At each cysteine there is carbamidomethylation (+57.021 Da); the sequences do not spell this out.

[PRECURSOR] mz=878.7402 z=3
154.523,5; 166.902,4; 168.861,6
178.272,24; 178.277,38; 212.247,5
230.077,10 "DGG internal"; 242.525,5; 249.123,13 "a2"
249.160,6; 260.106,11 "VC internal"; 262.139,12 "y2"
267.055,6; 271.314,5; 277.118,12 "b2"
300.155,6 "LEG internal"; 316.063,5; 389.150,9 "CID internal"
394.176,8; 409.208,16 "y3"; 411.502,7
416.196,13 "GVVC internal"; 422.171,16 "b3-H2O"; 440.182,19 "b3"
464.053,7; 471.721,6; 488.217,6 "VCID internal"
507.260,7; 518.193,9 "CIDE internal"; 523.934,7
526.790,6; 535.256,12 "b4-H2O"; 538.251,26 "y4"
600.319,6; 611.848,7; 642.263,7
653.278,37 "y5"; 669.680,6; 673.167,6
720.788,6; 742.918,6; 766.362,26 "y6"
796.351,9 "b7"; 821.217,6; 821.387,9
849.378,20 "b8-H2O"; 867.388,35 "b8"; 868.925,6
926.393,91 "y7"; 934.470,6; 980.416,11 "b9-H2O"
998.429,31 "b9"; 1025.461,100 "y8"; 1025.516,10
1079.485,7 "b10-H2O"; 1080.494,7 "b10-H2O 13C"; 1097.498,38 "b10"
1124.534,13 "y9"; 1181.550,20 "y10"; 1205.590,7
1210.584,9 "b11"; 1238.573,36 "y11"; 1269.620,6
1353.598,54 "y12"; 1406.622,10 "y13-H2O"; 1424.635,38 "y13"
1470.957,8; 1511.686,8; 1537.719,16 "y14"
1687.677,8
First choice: EFYLEGGAMVLADGGVVCIDEFDK, 99%
Modifications: only the fixed ones
Molecular formula: C117H176N26O39S2
Calculated mass: 2633.2029 Da
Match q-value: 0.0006
From protein: Minichromosome maintenance protein 5 (MCM5, P29496)
Neutral mass: 2633.199 Da

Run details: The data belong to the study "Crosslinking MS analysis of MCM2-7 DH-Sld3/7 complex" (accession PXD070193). Taxonomy: Saccharomyces cerevisiae. Crosslinking mass spectrometry was used to check the 3D organisation of the phosphorylated MCM2-7 double hexamer bound to Sld3-Sld7, especially the flexible Sld3/7 regions, in support of cryo-EM models. A single BS3-crosslinked preparation was digested and fractionated by size exclusion chromatography, and each fraction was analysed by LC-MS/MS, with some fractions injected twice. Sample conditions: run type: fraction series; material: purified MCM2-7 double hexamer-Sld3/Sld7 protein complex; treatment: BS3 crosslinking; dose: 5 mM BS3; extract: tryptic peptides, size exclusion enriched crosslinked peptides; fraction: SEC fraction 7. Peptides were generated by digestion with trypsin. Instrument: Orbitrap Fusion Lumos.